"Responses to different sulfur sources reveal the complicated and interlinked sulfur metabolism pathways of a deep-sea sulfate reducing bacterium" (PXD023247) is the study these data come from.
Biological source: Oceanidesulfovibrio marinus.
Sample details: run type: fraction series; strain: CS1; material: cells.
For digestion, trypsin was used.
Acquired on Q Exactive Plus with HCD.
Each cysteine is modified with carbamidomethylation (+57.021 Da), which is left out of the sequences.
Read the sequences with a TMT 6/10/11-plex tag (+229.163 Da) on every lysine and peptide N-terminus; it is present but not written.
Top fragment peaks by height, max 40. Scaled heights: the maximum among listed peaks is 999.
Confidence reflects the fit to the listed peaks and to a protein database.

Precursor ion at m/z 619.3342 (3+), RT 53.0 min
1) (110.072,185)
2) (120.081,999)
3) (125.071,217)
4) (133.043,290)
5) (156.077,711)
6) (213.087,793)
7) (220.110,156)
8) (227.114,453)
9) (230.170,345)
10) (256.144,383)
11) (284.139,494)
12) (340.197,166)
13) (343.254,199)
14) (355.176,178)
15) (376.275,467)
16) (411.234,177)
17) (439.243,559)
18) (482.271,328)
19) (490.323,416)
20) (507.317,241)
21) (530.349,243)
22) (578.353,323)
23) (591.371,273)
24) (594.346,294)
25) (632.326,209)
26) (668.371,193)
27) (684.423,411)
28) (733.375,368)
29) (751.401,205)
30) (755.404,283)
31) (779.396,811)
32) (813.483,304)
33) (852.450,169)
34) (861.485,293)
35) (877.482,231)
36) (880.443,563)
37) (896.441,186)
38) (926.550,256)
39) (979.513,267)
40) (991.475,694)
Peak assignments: 376.275 -> y(1), 594.346 -> y(3), 877.482 -> y(5), 439.243 -> y(5)++, 632.326 -> b(4), 733.375 -> b(5), 880.443 -> b(6), 979.513 -> b(7), 530.349 -> y(3)-CH4SO, 813.483 -> y(5)-CH4SO, 852.450 -> a(6), 355.176 -> int. PWA, 120.081 -> imm F, 230.170 -> tag ion
Assignment: VGMDTFVPWAM[+15.9949]K (0.90); else VGMDTFVPW[+15.9949]AMK (0.05)
The site of the modification is ambiguous.
Bond coverage: 6 of 11; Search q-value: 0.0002; Source protein: Amino acid ABC transporter substrate-binding protein (DQK91_17565, A0A6P1ZCS0); Position in protein: 50-61; Order not fixed by the main ion series: V1-D4, P8-W9, A10-M11